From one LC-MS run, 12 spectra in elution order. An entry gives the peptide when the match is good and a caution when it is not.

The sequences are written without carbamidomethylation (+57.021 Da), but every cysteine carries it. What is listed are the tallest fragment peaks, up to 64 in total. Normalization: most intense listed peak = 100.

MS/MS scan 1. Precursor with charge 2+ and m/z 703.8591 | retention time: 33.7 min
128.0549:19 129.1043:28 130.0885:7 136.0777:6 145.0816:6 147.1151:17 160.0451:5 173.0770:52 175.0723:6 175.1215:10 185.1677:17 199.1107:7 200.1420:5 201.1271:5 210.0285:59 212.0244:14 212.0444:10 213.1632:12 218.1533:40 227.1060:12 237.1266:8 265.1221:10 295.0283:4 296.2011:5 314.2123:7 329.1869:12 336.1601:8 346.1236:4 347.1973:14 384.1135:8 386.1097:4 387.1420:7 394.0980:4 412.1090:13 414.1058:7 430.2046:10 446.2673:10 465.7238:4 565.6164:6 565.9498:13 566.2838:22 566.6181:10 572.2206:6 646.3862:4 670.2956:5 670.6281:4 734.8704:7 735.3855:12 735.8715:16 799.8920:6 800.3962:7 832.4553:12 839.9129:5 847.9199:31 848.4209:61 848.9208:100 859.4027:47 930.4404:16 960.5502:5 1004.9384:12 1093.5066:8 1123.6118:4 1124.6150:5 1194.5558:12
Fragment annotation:
  175.1215 y1 +R
  859.4027 y7
  430.2046 y7^2+
  930.4404 y8 +A
  465.7238 y8^2+
  1093.5066 y9 +Y
  1194.5558 y10 +T
  213.1632 b2 +LV
  314.2123 b3 +T
  296.2011 b3-18
  185.1677 a2
  136.0777 imm. Y
Sequence: LVTYAPENENTR [0.90]
Molecular formula: C60H95N17O22 | Theoretical neutral mass: 1405.6838 Da | Taxon: Brochothrix thermosphacta | Stretches of unproven order: L1-V2, P6-T11

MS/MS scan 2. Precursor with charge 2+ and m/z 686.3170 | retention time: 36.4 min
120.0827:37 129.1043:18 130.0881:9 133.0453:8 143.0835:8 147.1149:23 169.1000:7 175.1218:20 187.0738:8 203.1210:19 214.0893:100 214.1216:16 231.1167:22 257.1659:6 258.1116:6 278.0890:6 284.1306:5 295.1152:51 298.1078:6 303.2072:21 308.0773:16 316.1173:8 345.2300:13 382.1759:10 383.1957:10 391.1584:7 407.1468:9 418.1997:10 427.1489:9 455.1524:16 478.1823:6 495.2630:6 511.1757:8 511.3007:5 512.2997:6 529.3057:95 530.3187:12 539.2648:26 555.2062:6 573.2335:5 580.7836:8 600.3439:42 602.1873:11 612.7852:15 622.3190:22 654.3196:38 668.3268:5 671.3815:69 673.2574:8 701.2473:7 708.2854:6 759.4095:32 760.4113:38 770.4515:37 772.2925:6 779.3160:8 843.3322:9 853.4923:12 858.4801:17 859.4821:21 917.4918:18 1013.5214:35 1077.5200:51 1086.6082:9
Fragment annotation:
  147.1149 y1 +K
  303.2072 y3 +GV
  529.3057 y5 +PE
  600.3439 y6 +A
  671.3815 y7 +A
  770.4515 y8 +V
  917.4918 y9 +M(+15.99)
  1077.5200 y10 +C
  539.2648 y10^2+
  612.7852 y11^2+ +M(+15.99)
  295.1152 b2 +FM(+15.99)
  455.1524 b3 +C
  602.1873 b4 +M(+15.99)
  772.2925 b6 +VA
  843.3322 b7 +A
  129.1043 y1-18
  130.0881 y1-17
  853.4923 y9-64
  1013.5214 y10-64
  580.7836 y11-64^2+
  231.1167 b2-64
  427.1489 a3
  654.3196 parent-64^2+
  143.0835 int(AA)
  169.1000 int(AP)
  187.0738 int(EG)
  284.1306 int(PEG)
  308.0773 int(M(+15.99)C)
  383.1957 int(PEGV)
  407.1468 int(CM(+15.99)V)
  478.1823 int(CM(+15.99)VA)
  120.0827 imm. F
  133.0453 imm. C(cam)
Sequence: FM(+15.99)CM(+15.99)VAAPEGVK [0.99]
Molecular formula: C58H94N14O18S3 | Theoretical neutral mass: 1370.6033 Da | Taxon: Brochothrix thermosphacta | Stretches of unproven order: P8-E9, G10-V11

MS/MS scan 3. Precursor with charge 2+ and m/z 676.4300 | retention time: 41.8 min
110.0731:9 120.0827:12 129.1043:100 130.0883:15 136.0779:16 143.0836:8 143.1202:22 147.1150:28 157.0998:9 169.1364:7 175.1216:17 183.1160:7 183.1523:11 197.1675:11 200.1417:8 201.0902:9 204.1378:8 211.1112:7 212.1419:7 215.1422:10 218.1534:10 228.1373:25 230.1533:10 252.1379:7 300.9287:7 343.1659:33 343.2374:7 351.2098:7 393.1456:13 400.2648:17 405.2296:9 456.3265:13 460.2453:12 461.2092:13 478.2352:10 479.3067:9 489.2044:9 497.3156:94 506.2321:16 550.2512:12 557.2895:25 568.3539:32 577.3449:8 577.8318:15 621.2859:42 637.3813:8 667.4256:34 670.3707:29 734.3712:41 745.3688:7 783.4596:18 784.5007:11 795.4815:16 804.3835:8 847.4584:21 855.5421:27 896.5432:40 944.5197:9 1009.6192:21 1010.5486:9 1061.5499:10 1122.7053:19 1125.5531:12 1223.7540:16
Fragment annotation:
  147.1150 y1 +K
  400.2648 y4 +PGV
  497.3156 y5 +P
  568.3539 y6 +A
  667.4256 y7 +V
  795.4815 y8 +Q
  1009.6192 y10 +LT
  1122.7053 y11 +L
  1223.7540 y12 +T
  230.1533 b2 +KT
  343.2374 b3 +L
  456.3265 b4 +L
  784.5007 b7 +TQV
  855.5421 b8 +A
  129.1043 y1-18
  130.0883 y1-17
  212.1419 b2-18
  252.1379 int(PPG)
  351.2098 int(PPGV)
Sequence: KTLLTQVAPPGVK [0.99]
Molecular formula: C62H110N16O17 | Theoretical neutral mass: 1350.8235 Da | Taxon: Brochothrix thermosphacta | Stretches of unproven order: P10-V12
Likely interfering peptide: LNDYLIANNM(+15.99)R (2+), giving y1 175.1216, b2 228.1373, b3 343.1659, b4 506.2321, y4 550.2512, y5 621.2859, y6 734.3712, y7 847.4584, y9 1125.5531

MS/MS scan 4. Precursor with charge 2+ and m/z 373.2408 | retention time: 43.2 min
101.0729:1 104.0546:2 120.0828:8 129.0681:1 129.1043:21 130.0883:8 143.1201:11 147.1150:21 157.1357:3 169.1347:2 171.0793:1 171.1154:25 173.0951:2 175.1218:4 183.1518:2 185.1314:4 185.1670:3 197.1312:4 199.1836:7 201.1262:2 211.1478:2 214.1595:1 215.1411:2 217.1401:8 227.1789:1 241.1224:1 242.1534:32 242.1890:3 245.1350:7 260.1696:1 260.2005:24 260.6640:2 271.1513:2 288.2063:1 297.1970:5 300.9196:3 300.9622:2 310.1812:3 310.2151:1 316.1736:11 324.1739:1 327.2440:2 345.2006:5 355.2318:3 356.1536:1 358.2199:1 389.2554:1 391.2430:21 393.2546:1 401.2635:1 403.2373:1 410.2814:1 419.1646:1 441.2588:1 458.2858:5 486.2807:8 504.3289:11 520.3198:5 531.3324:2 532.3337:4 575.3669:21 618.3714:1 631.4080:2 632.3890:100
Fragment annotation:
  147.1150 y1 +K
  260.2005 y2 +I
  391.2430 y3 +M
  504.3289 y4 +I
  575.3669 y5 +A
  632.3890 y6 +G
  171.1154 b2 +LG
  242.1534 b3 +A
  486.2807 b5 +IM
  129.1043 y1-18
  130.0883 y1-17
  242.1890 y2-18
  143.1201 a2
  214.1595 a3
  458.2858 a5
  101.0729 int(GA-28)
  129.0681 int(GA)
  157.1357 int(AI-28)
  185.1314 int(AI)
  217.1401 int(IM-28)
  245.1350 int(IM)
  316.1736 int(AIM)
  358.2199 int(IMI)
  104.0546 imm. M
Sequence: LGAIMIK [0.99]
Molecular formula: C34H64N8O8S | Theoretical neutral mass: 744.4568 Da | Taxon: Brochothrix thermosphacta | Stretches of unproven order: none

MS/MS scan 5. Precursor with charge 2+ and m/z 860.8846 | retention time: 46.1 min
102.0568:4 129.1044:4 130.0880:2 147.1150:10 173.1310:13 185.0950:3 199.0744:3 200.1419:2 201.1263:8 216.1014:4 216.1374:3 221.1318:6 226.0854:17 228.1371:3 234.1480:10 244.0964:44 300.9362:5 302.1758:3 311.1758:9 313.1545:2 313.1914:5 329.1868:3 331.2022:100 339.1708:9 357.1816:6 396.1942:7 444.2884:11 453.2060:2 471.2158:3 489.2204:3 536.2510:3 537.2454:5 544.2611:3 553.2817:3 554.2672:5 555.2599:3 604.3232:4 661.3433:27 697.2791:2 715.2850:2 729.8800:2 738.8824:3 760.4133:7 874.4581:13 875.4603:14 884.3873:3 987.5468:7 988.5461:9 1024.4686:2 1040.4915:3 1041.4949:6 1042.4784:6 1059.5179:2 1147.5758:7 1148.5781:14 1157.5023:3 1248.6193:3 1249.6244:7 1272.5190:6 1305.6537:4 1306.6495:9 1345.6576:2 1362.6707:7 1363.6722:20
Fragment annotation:
  147.1150 y1 +K
  884.3873 y7
  1157.5023 y10 +DSA
  1272.5190 y11 +D
  201.1263 b2 +TV
  302.1758 b3 +T
  129.1044 y1-18
  130.0880 y1-17
  173.1310 a2
Sequence: TVTFDDSANMYDDVK [0.90]
Molecular formula: C73H109N17O29S | Theoretical neutral mass: 1719.7298 Da | Taxon: Brochothrix thermosphacta | Stretches of unproven order: T1-V2, D6-A8, N9-V14
Likely interfering peptide: ENLGGTCLNVGCIPSK (2+), giving y2 234.1480, b2 244.0964, y3 331.2022, b3 357.1816, y4 444.2884, y5 604.3232, y6 661.3433, y7 760.4133, y8 874.4581, y9 987.5468, y10 1147.5758, y11 1248.6193, y12 1305.6537, y13 1362.6707

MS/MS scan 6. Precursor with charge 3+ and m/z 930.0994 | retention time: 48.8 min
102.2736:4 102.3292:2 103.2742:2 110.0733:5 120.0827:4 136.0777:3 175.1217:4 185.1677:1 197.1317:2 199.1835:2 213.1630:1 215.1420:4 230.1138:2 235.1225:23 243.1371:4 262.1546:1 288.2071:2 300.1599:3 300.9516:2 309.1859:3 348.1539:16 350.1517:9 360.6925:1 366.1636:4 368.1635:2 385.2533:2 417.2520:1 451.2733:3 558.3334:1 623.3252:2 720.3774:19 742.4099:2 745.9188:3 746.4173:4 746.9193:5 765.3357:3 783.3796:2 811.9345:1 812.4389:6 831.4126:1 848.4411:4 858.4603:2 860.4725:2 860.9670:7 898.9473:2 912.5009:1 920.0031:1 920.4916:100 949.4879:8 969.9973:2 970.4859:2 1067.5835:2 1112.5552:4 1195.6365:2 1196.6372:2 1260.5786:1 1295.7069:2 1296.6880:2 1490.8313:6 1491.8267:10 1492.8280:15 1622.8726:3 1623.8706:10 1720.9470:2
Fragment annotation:
  175.1217 y1 +R
  451.2733 y3 +LY
  623.3252 y5 +GD
  720.3774 y6 +P
  360.6925 y6^2+
  848.4411 y7 +Q
  949.4879 y8 +T
  1112.5552 y9 +Y
  243.1371 b2 +IE
  300.1599 b3 +G
  765.3357 b14^2+
  831.4126 y7-17
  215.1420 a2
  110.0733 imm. H
  120.0827 imm. F
  136.0777 imm. Y
Sequence: IEGIAGNHSYQEDDFYTQPGDLYR [0.90]
Molecular formula: C123H174N32O43 | Theoretical neutral mass: 2787.2413 Da | Taxon: Brochothrix thermosphacta | Stretches of unproven order: I1-E2, I4-D14, G20-D21, L22-Y23

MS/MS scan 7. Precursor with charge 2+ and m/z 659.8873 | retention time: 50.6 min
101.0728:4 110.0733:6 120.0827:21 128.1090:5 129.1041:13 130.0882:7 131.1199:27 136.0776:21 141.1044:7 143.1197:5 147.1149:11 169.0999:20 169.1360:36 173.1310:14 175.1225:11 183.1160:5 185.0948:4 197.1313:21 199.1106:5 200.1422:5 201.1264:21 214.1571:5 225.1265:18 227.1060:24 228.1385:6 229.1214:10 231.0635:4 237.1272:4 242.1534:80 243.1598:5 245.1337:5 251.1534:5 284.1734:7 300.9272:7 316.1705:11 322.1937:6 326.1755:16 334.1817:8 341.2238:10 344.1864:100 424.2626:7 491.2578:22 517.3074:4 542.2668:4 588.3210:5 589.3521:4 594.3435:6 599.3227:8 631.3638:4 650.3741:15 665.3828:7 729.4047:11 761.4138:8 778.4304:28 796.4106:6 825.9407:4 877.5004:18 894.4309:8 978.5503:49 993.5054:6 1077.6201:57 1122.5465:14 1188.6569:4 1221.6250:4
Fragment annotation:
  175.1225 y1 +R
  322.1937 y2 +F
  650.3741 y5 +SQL
  778.4304 y6 +Q
  877.5004 y7 +V
  978.5503 y8 +T
  1077.6201 y9 +V
  242.1534 b2 +LQ
  341.2238 b3 +V
  1188.6569 y10-17
  594.3435 y10-18^2+
  225.1265 b2-17
  424.2626 b4-18
  214.1571 a2
  101.0728 imm. Q
  120.0827 imm. F
Sequence: LQVTVQSQLFR [0.99]
Molecular formula: C59H99N17O17 | Theoretical neutral mass: 1317.7405 Da | Taxon: Brochothrix thermosphacta | Stretches of unproven order: L1-Q2, S7-L9

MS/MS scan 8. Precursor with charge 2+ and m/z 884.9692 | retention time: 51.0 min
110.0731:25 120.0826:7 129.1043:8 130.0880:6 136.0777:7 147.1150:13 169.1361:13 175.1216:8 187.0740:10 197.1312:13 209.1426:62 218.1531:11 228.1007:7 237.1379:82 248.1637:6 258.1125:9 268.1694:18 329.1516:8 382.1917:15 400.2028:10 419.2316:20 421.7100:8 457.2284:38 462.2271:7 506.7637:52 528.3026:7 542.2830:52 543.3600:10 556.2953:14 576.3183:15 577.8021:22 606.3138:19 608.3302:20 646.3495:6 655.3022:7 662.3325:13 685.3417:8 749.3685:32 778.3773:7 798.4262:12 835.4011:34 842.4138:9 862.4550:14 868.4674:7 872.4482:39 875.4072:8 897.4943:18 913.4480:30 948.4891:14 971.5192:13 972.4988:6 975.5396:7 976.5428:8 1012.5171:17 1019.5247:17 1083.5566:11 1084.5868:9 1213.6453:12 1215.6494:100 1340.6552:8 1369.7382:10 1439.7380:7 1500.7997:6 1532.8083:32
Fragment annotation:
  147.1150 y1 +K
  218.1531 y2 +A
  462.2271 y4 +ED
  646.3495 y6 +AI
  872.4482 y8 +PE
  971.5192 y9 +V
  1213.6453 y11 +EI
  1369.7382 y13 +GV
  1532.8083 y14 +Y
  237.1379 b2 +HV
  400.2028 b3 +Y
  457.2284 b4 +G
  556.2953 b5 +V
  685.3417 b6 +E
  798.4262 b7 +I
  897.4943 b8 +V
  129.1043 y1-18
  130.0880 y1-17
  382.1917 b3-18
  976.5428 b9-18
  209.1426 a2
  528.3026 a5
  419.2316 int(VYGV)
  655.3022 int(PEAIED)
  110.0731 imm. H
  136.0777 imm. Y
Sequence: HVYGVEIVPEAIEDAK [0.99]
Molecular formula: C80H125N19O26 | Theoretical neutral mass: 1767.9043 Da | Stretches of unproven order: H1-V2, P9-E10, A11-I12, E13-D14

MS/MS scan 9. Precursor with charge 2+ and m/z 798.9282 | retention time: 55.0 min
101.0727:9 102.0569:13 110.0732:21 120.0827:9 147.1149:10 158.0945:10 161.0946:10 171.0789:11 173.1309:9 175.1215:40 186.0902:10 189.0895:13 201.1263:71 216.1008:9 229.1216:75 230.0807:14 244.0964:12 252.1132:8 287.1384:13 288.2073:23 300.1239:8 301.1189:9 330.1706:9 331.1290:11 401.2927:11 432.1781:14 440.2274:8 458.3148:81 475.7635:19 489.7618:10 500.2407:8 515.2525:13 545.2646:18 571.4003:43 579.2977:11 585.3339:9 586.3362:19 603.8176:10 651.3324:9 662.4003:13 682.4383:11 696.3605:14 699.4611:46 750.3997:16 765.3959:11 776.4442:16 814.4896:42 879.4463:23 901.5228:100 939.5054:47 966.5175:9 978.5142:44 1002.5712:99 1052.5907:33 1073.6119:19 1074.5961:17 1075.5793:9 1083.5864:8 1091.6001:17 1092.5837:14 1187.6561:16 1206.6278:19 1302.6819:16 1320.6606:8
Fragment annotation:
  147.1149 y1 +K
  662.4003 y6
  776.4442 y7 +N
  939.5054 y8 +Y
  1052.5907 y9 +I
  189.0895 b2 +TS
  432.1781 b4 +EN
  545.2646 b5 +L
  171.0789 b2-18
  300.1239 b3-18
  161.0946 a2
  102.0569 imm. E
  120.0827 imm. F
Sequence: TSENLIYNGPFTLK [0.99]
Molecular formula: C73H113N17O23 | Theoretical neutral mass: 1595.8195 Da | Stretches of unproven order: T1-S2, E3-N4, G9-L13
Likely interfering peptide: VETNAIHNVLDNATSDQLGLIR (3+), giving y1 175.1215, b2 229.1216, y2 288.2073, b3 330.1706, y3 401.2927, y4 458.3148, b5 515.2525, y5 571.4003, y6 699.4611, b7 765.3959, y7 814.4896, b8 879.4463, y8 901.5228, b9 978.5142, y9 1002.5712, y10 1073.6119, b10 1091.6001, y11 1187.6561, b11 1206.6278, y12 1302.6819

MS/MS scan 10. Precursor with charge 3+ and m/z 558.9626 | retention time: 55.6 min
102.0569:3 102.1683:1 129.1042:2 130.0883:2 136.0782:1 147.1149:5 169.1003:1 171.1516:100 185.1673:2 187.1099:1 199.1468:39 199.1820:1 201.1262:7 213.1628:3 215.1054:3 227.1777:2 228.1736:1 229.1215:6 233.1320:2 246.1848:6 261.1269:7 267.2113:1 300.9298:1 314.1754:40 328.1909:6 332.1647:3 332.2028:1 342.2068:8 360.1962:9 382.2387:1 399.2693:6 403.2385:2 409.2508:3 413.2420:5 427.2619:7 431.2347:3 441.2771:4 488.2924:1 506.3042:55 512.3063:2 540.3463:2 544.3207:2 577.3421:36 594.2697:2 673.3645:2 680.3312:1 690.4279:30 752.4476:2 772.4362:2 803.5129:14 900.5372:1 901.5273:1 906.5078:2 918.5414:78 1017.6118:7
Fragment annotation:
  147.1149 y1 +K
  328.1909 y5^2+
  752.4476 y6 +P
  594.2697 b5
  130.0883 y1-17
Sequence: HLNDNITDPITFFK [0.65]

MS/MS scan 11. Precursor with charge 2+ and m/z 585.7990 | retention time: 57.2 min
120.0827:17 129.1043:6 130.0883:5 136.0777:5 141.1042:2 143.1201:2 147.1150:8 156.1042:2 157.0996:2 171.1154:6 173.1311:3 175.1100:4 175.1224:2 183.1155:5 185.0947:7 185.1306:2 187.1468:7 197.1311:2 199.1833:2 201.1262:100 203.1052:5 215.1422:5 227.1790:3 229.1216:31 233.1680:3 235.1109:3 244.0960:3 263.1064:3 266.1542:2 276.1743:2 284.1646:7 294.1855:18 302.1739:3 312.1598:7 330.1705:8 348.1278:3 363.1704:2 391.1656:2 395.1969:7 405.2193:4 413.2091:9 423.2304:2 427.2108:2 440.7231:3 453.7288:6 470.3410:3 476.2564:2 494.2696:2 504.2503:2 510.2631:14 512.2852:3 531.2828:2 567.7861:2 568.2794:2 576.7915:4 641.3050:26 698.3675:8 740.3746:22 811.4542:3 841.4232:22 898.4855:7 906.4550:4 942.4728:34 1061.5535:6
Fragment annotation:
  147.1150 y1 +K
  294.1855 y2 +F
  423.2304 y3 +E
  510.2631 y4 +S
  641.3050 y5 +M
  740.3746 y6 +V
  841.4232 y7 +T
  942.4728 y8 +T
  229.1216 b2 +DL
  330.1705 b3 +T
  129.1043 y1-18
  130.0883 y1-17
  276.1743 y2-18
  405.2193 y3-18
  312.1598 b3-18
  413.2091 b4-18
  201.1262 a2
  302.1739 a3
  576.7915 parent-18^2+
  175.1100 int(TT-28)
  185.0947 int(TT-18)
  187.1468 int(LT-28)
  197.1311 int(LT-18)
  203.1052 int(TT)
  215.1422 int(LT)
  348.1278 int(MSE)
  120.0827 imm. F
Sequence: DLTTVMSEFK [0.99]
Molecular formula: C51H83N11O18S | Theoretical neutral mass: 1169.5638 Da | Taxon: Brochothrix thermosphacta | Stretches of unproven order: D1-L2

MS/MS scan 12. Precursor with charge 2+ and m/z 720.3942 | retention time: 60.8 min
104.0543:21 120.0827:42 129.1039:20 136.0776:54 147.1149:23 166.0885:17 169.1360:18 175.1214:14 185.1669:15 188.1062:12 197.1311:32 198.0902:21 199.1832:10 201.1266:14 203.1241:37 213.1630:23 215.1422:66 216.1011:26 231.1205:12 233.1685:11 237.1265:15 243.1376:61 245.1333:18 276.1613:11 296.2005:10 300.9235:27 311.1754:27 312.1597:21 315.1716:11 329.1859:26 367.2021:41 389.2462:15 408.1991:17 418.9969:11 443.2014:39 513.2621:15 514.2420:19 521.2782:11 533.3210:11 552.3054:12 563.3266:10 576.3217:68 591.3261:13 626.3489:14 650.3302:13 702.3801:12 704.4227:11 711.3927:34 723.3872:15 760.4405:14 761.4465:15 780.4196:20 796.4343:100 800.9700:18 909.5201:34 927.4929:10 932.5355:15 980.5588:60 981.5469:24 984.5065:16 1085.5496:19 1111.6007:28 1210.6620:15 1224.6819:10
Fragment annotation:
  147.1149 y1 +K
  276.1613 y2 +E
  389.2462 y3 +L
  552.3054 y4 +Y
  796.4343 y6 +PF
  909.5201 y7 +L
  980.5588 y8 +A
  1111.6007 y9 +M
  1224.6819 y10 +L
  216.1011 b2 +QS
  329.1859 b3 +L
  129.1039 y1-18
  198.0902 b2-18
  311.1754 b3-18
  312.1597 b3-17
  443.2014 b4-17
  514.2420 b5-17
  188.1062 a2
  711.3927 parent-18^2+
  201.1266 int(SL)
  215.1422 int(LE-28)
  243.1376 int(LE)
  245.1333 int(LM)
  408.1991 int(PFY)
  650.3302 int(PFYLE)
  104.0543 imm. M
  120.0827 imm. F
  136.0776 imm. Y
Sequence: QSLMALPFYLEK [0.99]
Molecular formula: C68H106N14O18S | Theoretical neutral mass: 1438.7530 Da | Stretches of unproven order: Q1-S2, P7-F8

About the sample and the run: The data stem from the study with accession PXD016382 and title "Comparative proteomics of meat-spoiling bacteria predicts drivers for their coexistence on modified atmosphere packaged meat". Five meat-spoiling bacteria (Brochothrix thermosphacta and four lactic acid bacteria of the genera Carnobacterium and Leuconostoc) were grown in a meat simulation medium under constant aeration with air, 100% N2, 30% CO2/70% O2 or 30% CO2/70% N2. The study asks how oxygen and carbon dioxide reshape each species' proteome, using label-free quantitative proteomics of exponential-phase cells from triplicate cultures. Conditions of this sample: material: bacterial cells; medium: meat simulation medium; time: exponential growth phase. The sample was digested using trypsin. Tandem mass spectra were obtained on Q Exactive HF-X by means of HCD fragmentation.